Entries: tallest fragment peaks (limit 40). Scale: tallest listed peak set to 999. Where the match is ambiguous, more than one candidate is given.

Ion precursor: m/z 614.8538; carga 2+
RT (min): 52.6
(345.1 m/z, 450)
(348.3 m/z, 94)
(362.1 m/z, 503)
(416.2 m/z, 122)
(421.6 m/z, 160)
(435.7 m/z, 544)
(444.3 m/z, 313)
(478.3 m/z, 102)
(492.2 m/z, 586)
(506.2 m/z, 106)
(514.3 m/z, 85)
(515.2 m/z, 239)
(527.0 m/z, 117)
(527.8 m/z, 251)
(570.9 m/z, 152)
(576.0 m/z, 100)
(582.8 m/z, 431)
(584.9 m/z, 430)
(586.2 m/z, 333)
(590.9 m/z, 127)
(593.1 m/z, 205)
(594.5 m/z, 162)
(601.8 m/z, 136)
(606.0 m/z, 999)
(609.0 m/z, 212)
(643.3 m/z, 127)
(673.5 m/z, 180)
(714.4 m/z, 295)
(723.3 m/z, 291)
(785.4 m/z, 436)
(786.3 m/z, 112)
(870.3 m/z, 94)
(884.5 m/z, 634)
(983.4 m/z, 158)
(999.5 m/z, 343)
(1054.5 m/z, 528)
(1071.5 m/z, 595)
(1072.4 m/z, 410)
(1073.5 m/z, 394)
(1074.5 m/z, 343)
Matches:
- [TMT6plex]-DVAAHFLAR, near certain, 99%
Calculated mass: 1227.6927 Da; Intensity explained: 56%; Cleavages seen: 8 of 8; Neutral mass: 1227.693 Da; Stretches of unproven order: none
Peak assignments:
345.1  b1
416.2  a2
435.7  b6 2+
444.3  b2
492.2  b7 2+
506.2  y4
515.2  b3
527.8  b8 2+
586.2  b4
606.0  p-H2O 2+
643.3  y5
714.4  y6
723.3  b5
785.4  y7
786.3  y7 iso1
870.3  b6
884.5  y8
983.4  b7
1054.5  b8

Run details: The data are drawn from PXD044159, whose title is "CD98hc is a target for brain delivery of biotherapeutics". The sample is from Homo sapiens. The proteins underwent trypsin digestion. Spectra were acquired by CID fragmentation; the instrument was Orbitrap Fusion. Fragment m/z values are accurate only to about 0.5.